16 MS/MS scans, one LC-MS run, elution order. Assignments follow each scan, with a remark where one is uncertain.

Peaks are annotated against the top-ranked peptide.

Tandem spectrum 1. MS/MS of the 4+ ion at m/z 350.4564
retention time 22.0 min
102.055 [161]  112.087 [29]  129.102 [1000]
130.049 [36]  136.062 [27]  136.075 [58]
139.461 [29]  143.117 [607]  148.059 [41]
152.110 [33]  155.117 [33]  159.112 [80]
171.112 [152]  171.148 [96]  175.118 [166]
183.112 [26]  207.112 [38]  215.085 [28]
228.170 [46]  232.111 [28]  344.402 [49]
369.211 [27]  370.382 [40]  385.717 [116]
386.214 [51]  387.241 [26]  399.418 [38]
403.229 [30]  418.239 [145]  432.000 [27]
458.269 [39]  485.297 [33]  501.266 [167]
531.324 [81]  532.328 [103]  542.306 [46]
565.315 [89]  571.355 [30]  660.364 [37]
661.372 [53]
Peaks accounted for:
y1 +R: 175.118
y4 +PGR: 485.297
y7(2+) +PTS: 385.717
y9(2+) +CK: 501.266
y10(2+) +K: 565.315
b2 +AV: 171.112
a2: 143.117
imm R-NH3: 112.087
Proposed peptide: AVVKCKPTSPGRR (secure, 99%)
Molecular formula: C59H107N21O16S

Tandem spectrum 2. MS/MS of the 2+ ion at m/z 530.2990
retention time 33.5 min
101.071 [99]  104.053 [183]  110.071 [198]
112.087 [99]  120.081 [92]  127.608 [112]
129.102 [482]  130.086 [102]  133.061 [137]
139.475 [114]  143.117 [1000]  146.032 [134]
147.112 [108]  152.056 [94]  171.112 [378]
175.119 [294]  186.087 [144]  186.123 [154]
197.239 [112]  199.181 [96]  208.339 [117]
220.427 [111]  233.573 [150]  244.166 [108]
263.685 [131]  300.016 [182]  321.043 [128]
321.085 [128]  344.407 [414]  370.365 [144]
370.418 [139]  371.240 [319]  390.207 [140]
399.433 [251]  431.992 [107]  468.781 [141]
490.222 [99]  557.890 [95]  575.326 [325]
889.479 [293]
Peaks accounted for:
y1 +R: 175.119
y4 +TGG: 390.207
y6 +GK: 575.326
y10: 889.479
b2 +GI: 171.112
a2: 143.117
imm R-NH3: 112.087
Proposed peptide: GIGSGLGKTGGR (probable, 90%)
Molecular formula: C43H78N16O15

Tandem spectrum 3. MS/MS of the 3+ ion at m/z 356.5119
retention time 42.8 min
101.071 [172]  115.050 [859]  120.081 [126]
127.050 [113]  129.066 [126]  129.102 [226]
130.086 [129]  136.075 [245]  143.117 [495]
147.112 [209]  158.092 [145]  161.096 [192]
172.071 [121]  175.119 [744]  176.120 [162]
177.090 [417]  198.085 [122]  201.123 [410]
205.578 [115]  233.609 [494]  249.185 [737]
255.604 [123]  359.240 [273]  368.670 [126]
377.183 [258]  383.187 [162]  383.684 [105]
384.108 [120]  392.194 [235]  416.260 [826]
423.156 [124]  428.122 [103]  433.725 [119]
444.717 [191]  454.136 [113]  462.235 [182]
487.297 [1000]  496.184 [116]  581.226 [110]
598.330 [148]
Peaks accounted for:
y1 +R: 175.119
y3 +QI: 416.260
y4 +A: 487.297
b3(2+) +EQH: 198.085
b5 +EG: 581.226
y1-NH3: 158.092
imm Q: 101.071
y1 isotope: 176.120
Proposed peptide: EQHEGAQIR (probable, 90%)
Molecular formula: C43H70N16O16

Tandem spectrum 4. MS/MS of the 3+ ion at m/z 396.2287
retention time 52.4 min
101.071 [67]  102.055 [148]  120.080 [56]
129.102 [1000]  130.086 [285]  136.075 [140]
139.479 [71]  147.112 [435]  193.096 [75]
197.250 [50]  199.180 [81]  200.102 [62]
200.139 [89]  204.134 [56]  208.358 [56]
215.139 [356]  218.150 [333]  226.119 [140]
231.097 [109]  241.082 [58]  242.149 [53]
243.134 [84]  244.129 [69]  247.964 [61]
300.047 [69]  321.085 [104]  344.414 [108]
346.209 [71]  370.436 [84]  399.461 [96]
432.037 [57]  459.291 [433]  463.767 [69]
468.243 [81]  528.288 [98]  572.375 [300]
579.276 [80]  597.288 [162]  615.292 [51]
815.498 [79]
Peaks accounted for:
y1 +K: 147.112
y2 +A: 218.150
y3 +Q: 346.209
y4 +L: 459.291
y5 +I: 572.375
y7 +DK: 815.498
b2 +IE: 243.134
b5 +EDK: 615.292
y1-H2O: 129.102
y1-NH3: 130.086
y2-H2O: 200.139
y8-H2O(2+): 463.767
y9-H2O(2+): 528.288
b5-H2O: 597.288
a2: 215.139
int. QA: 200.102
int. LQ: 242.149
int. DK: 244.129
imm Q: 101.071
imm E: 102.055
Proposed peptide: IEEDKILQAK (secure, 99%)
Molecular formula: C52H91N13O18

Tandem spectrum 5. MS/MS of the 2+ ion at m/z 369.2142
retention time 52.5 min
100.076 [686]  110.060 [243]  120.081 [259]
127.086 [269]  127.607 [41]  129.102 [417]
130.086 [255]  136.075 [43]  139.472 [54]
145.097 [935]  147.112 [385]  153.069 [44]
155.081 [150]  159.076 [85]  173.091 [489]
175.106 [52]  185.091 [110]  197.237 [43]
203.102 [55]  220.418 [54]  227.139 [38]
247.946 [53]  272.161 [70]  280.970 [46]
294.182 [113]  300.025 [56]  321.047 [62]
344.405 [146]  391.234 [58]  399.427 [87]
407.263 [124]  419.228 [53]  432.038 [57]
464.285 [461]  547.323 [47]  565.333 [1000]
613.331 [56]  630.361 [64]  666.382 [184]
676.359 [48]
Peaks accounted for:
y1 +K: 147.112
y2 +F: 294.182
y3 +L: 407.263
y4 +G: 464.285
y5 +T: 565.333
y6 +T: 666.382
b2 +AT: 173.091
y1-H2O: 129.102
y1-NH3: 130.086
y5-H2O: 547.323
b2-H2O: 155.081
a2: 145.097
int. TG: 159.076
int. TT-CO: 175.106
int. TT-H2O: 185.091
int. TT: 203.102
int. TGL: 272.161
int. TGLF: 419.228
imm F: 120.081
Proposed peptide: ATTGLFK (secure, 99%)
Molecular formula: C34H56N8O10

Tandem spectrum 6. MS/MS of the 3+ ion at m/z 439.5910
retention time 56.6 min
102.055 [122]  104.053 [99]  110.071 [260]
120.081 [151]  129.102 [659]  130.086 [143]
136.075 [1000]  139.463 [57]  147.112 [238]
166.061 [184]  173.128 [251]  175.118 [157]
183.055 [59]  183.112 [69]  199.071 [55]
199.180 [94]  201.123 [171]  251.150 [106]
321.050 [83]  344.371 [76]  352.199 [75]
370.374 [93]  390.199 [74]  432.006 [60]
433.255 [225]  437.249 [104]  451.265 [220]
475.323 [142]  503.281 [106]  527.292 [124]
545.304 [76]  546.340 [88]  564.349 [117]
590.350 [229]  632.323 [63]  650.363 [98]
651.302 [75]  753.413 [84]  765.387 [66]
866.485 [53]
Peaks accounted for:
y1 +K: 147.112
y4 +SLK: 475.323
y5 +D: 590.350
y6 +Y: 753.413
b2 +IH: 251.150
b3 +T: 352.199
b4 +V: 451.265
b5 +I: 564.349
y1-H2O: 129.102
y1-NH3: 130.086
b4-H2O: 433.255
b5-H2O: 546.340
int. TV-CO: 173.128
int. TV-H2O: 183.112
int. TV: 201.123
imm H: 110.071
imm Y: 136.075
Proposed peptide: IHTVIYDSLKK (secure, 99%)
Molecular formula: C61H101N15O17

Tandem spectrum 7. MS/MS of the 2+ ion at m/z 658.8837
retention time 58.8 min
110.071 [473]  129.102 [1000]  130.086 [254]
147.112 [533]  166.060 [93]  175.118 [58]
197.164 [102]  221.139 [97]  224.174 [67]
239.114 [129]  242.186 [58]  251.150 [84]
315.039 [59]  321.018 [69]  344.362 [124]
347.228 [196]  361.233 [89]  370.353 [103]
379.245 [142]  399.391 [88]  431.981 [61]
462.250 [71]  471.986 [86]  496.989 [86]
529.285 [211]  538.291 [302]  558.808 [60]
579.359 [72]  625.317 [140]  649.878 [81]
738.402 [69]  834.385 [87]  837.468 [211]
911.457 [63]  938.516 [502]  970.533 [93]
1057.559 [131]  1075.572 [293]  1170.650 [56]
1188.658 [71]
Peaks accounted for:
y1 +K: 147.112
y3 +SL: 347.228
y4 +D: 462.250
y5 +Y: 625.317
y6 +I: 738.402
y7 +V: 837.468
y8 +T: 938.516
y9 +H: 1075.572
y9(2+): 538.291
y10 +I: 1188.658
b2 +KI: 242.186
b3 +H: 379.245
b5 +TV: 579.359
b8 +IYD: 970.533
b9 +S: 1057.559
b9(2+): 529.285
b10 +L: 1170.650
y1-H2O: 129.102
y1-NH3: 130.086
b2-H2O: 224.174
b3-H2O: 361.233
precursor-H2O(2+): 649.878
int. HT: 239.114
int. IH: 251.150
imm H: 110.071
Proposed peptide: KIHTVIYDSLK (secure, 99%)
Molecular formula: C61H101N15O17

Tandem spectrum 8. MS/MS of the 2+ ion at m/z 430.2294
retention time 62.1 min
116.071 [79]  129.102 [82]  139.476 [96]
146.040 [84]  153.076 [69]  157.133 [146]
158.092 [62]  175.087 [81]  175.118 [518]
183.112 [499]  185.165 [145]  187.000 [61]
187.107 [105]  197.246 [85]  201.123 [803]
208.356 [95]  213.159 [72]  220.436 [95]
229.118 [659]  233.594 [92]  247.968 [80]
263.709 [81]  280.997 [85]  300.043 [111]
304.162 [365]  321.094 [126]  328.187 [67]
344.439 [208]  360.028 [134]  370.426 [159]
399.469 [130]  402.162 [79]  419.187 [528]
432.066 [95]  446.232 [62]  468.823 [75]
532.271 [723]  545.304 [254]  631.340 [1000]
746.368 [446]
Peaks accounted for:
y1 +R: 175.118
y2 +E: 304.162
y3 +D: 419.187
y4 +L: 532.271
y5 +V: 631.340
y6 +D: 746.368
b2 +LD: 229.118
b3 +V: 328.187
y1-NH3: 158.092
y3-NH3: 402.162
a2: 201.123
int. VL-CO: 185.165
int. VL: 213.159
Proposed peptide: LDVLDER (secure, 99%)
Molecular formula: C36H62N10O14

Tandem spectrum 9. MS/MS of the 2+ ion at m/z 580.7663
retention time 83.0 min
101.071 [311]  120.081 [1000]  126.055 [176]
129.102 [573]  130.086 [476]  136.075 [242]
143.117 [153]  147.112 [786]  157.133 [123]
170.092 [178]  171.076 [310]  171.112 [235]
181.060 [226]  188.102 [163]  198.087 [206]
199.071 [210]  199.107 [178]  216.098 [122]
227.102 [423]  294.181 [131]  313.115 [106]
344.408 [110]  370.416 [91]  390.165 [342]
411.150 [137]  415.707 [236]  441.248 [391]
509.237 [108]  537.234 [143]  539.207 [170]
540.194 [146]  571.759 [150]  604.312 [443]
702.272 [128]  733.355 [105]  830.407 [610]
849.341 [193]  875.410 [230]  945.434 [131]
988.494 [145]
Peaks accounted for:
y1 +K: 147.112
y2 +F: 294.181
y3 +F: 441.248
y4 +Y: 604.312
y5 +E: 733.355
y6 +P: 830.407
y6(2+): 415.707
y7 +D: 945.434
b2 +QS: 216.098
y1-H2O: 129.102
y1-NH3: 130.086
b2-H2O: 198.087
b2-NH3: 199.071
b3-H2O: 313.115
b4-NH3: 411.150
b5-H2O: 539.207
b5-NH3: 540.194
b6-H2O: 702.272
b7-H2O: 849.341
a1: 101.071
a2: 188.102
precursor-H2O(2+): 571.759
int. PE-CO: 199.107
int. PE: 227.102
int. PEY: 390.165
int. PEYF: 537.234
imm F: 120.081
imm Y: 136.075
Proposed peptide: QSDPEYFFK (secure, 99%)
Molecular formula: C55H73N11O17

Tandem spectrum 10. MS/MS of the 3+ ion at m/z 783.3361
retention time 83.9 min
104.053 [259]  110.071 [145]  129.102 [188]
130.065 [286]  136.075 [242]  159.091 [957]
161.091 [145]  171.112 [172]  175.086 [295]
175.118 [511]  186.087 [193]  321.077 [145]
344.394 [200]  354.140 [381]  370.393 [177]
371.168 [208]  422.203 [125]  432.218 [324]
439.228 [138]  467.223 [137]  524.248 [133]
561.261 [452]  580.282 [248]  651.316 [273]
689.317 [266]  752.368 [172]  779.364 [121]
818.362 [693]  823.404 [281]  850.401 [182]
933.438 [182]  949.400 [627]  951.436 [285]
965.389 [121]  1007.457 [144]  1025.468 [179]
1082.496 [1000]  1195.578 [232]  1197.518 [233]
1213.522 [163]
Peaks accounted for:
y1 +R: 175.118
y3 +QE: 432.218
y4 +E: 561.261
y5 +Q: 689.317
y6 +E: 818.362
y7 +M[Oxidation]: 965.389
b2 +IG: 171.112
b8: 779.364
b9 +A: 850.401
b11 +TM: 1082.496
b12 +D: 1197.518
b10-H2O: 933.438
b10-H2O(2+): 467.223
imm M: 104.053
imm H: 110.071
imm W: 159.091
Proposed peptide: IGEVHDGAATMDWM[Oxidation]EQEQER (uncertain, 60%); else IGEVHDGAATM[Oxidation]DWMEQEQER (outside chance, 35%)

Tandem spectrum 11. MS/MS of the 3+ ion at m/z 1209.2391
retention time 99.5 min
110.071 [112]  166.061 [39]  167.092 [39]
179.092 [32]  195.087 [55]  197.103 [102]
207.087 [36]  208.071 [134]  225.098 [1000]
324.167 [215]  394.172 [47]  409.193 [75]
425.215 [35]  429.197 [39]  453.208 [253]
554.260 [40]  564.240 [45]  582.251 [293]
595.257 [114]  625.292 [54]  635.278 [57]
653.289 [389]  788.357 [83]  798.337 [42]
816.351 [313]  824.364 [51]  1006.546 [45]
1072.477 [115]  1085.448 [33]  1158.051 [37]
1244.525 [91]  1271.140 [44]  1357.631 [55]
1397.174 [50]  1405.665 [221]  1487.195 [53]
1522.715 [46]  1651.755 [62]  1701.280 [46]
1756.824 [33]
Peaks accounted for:
y3 +MMK: 409.193
y5 +GE: 595.257
y7 +TQ: 824.364
y9 +TF: 1072.477
y11 +GD: 1244.525
y16: 1756.824
y21(2+): 1158.051
y23(2+) +IL: 1271.140
b2 +SH: 225.098
b3 +V: 324.167
b4 +E: 453.208
b5 +E: 582.251
b6 +A: 653.289
b7 +Y: 816.351
b10 +PGD: 1085.448
y26-NH3(2+): 1397.174
b2-H2O: 207.087
b5-H2O: 564.240
b6-H2O: 635.278
b7-H2O: 798.337
a2: 197.103
a4: 425.215
a5: 554.260
a6: 625.292
a7: 788.357
int. HG-CO: 167.092
int. HG: 195.087
int. VEEA: 429.197
imm H: 110.071
Proposed peptide: SHVEEAYPGDILGLHNHGTIQIGDTFTQGEMMK (probable, 90%)
Molecular formula: C157H241N43O52S2

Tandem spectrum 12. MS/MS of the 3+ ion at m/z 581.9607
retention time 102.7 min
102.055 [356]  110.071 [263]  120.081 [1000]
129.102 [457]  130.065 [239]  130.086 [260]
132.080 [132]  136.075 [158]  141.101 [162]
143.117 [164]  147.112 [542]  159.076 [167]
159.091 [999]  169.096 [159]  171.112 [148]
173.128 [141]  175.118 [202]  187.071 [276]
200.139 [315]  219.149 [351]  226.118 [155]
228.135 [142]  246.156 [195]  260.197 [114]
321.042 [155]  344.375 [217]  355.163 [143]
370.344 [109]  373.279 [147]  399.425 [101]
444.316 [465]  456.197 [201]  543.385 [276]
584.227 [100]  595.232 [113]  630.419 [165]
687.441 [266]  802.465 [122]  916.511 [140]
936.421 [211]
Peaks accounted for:
y1 +K: 147.112
y2 +L: 260.197
y3 +L: 373.279
y4 +A: 444.316
y5 +V: 543.385
y6 +S: 630.419
y7 +G: 687.441
y8 +D: 802.465
y9 +N: 916.511
y1-H2O: 129.102
y1-NH3: 130.086
b3-H2O: 456.197
int. PAG: 226.118
int. PAGE: 355.163
int. PAGEND: 584.227
imm E: 102.055
imm W: 159.091
Proposed peptide: WTWPAGENDGSVALLK (secure, 99%)
Molecular formula: C80H118N20O24

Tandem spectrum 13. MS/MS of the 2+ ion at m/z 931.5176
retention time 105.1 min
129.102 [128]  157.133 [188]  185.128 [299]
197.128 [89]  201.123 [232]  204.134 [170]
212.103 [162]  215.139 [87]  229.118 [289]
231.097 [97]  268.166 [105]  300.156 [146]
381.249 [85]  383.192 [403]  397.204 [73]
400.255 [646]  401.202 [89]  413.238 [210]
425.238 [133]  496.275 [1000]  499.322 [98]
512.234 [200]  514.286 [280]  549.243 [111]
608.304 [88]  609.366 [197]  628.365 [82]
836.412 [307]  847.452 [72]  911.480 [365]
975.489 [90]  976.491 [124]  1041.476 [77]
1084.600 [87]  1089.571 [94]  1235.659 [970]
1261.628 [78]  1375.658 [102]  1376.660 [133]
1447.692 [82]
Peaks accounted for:
y2 +GK: 204.134
y4 +PV: 400.255
y5 +V: 499.322
y6 +E: 628.365
y9 +PAD: 911.480
y12 +PNL: 1235.659
b2 +DI: 229.118
b3 +A: 300.156
b4 +L: 413.238
b5 +T: 514.286
y1-H2O: 129.102
b5-H2O: 496.275
a2: 201.123
int. IA-CO: 157.133
int. IA: 185.128
int. VP: 197.128
int. PN: 212.103
int. LT: 215.139
int. LPAD: 397.204
int. EVPV: 425.238
int. PADEV: 512.234
int. PNLPAD: 608.304
Proposed peptide: DIALTIPNLPADEVPVGK (secure, 99%)
Molecular formula: C84H140N20O27

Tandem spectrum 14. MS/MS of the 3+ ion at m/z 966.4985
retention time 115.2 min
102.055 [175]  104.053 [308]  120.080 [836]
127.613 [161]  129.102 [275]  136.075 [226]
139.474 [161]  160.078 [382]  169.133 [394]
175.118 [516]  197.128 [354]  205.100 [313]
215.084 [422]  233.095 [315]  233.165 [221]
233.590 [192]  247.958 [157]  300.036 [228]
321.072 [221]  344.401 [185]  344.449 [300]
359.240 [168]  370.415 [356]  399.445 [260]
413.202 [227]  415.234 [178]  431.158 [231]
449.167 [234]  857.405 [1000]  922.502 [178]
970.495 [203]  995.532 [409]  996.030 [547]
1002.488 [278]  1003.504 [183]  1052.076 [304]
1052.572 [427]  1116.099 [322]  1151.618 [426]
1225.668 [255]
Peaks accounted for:
y1 +R: 175.118
y17(2+): 995.532
y18(2+) +L: 1052.076
y19(2+) +Q: 1116.099
y20(2+) +A: 1151.618
b2 +MT: 233.095
b4 +ES: 449.167
b2-H2O: 215.084
b4-H2O: 431.158
a2: 205.100
imm E: 102.055
imm M: 104.053
imm F: 120.080
y17(2+) isotope: 996.030
y18(2+) isotope: 1052.572
Proposed peptide: MTESFAQLFEESLKEIETRPGSIVR (probable, 90%)
Molecular formula: C127H205N33O42S

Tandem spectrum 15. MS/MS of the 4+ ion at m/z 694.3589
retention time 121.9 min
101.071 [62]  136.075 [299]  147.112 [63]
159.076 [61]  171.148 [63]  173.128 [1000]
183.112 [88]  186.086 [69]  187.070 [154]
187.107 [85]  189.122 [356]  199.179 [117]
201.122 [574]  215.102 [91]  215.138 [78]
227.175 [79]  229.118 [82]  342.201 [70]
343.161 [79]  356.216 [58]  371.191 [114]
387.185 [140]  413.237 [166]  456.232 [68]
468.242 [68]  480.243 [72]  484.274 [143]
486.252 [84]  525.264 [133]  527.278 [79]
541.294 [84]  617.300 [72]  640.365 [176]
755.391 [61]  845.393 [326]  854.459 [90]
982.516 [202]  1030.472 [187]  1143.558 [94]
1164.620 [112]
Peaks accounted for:
y1 +K: 147.112
y4 +AFD: 480.243
y5 +H: 617.300
y7 +PM: 845.393
y9 +GQ: 1030.472
y10 +L: 1143.558
b2 +SI: 201.122
b4 +DA: 387.185
b5 +V: 486.252
b2-H2O: 183.112
b5-H2O: 468.242
a2: 173.128
int. DA-CO: 159.076
int. GQ: 186.086
int. DA: 187.070
int. VD-CO: 187.107
int. LL-CO: 199.179
int. VD: 215.102
int. LL: 227.175
int. ID: 229.118
int. LLE: 356.216
int. VVDV: 413.237
imm Q: 101.071
imm Y: 136.075
Proposed peptide: SIDAVVDVTNYVLLELGQPMHAFDK (probable, 90%)
Molecular formula: C125H196N30O39S

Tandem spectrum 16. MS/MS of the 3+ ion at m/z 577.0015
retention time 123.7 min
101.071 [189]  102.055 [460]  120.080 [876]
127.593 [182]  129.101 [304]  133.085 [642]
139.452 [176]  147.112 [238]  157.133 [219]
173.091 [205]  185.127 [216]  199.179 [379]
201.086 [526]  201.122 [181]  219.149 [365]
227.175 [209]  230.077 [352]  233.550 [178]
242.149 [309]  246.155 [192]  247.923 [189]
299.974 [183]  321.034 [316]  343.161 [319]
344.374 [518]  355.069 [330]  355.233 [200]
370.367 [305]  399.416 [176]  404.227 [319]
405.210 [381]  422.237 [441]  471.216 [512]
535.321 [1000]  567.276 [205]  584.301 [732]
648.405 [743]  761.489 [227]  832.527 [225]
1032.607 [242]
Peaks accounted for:
y1 +K: 147.112
y3 +QF: 422.237
y4 +I: 535.321
y5 +L: 648.405
y6 +L: 761.489
y7 +A: 832.527
y9 +AE: 1032.607
b2 +ND: 230.077
b3 +I: 343.161
b4 +Q: 471.216
b5 +I: 584.301
y1-H2O: 129.101
y3-H2O: 404.227
y3-NH3: 405.210
b5-NH3: 567.276
int. IA-CO: 157.133
int. AE-CO: 173.091
int. IA: 185.127
int. II-CO: 199.179
int. AE: 201.086
int. II: 227.175
int. IQ: 242.149
int. IQI: 355.233
imm Q: 101.071
imm E: 102.055
imm F: 120.080
Proposed peptide: NDIQIIAEALLIQFK (secure, 99%)
Molecular formula: C80H133N19O23

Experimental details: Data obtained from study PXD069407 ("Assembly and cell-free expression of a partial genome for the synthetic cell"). A multicistronic plasmid carrying several genes relevant to a synthetic cell, forming a partial minimal genome, was expressed in the recombinant PURE cell-free system. Sample details: material: cell-free expression reaction (PURE system); time: 16 h at 37 °C; extract: tryptic digest. The proteins underwent trypsin digestion. The instrument used was Q Exactive.